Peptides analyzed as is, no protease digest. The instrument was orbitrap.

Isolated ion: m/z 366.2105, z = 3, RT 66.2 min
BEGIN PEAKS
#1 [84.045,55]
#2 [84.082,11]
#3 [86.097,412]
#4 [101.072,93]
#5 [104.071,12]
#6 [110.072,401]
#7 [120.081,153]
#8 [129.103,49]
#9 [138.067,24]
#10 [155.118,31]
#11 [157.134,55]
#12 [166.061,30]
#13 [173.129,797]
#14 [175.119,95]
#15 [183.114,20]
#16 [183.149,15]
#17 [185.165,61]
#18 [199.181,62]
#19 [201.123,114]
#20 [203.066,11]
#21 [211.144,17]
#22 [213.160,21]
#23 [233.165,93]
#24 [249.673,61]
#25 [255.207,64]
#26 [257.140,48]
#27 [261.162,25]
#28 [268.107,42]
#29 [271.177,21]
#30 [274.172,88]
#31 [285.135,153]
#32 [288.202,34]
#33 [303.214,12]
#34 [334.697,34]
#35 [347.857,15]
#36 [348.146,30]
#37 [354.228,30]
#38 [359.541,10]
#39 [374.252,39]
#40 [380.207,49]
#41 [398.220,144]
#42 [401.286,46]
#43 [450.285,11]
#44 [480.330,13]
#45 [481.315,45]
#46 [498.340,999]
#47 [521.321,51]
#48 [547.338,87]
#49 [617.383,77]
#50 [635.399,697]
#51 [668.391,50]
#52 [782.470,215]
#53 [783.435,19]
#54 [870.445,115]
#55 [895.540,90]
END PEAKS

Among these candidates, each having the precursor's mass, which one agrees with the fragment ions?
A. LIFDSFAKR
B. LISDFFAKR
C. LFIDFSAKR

Answer: B

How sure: secure
Identified fragments: [(84.082, "K-NH3 immonium"), (86.097, "L/I immonium"), (120.081, "F immonium"), (175.119, "y1"), (199.181, "a2"), (261.162, "y4++"), (303.214, "y2"), (334.697, "y5++"), (374.252, "y3"), (521.321, "y4"), (668.391, "y5"), (870.445, "y7")]
Probable co-eluting peptide: TVIFHPLLR, 3+, precursor 365.89. Ions: b2 201.123, y2 288.202, y3 401.286, y4 498.340, y5 635.399, y6 782.470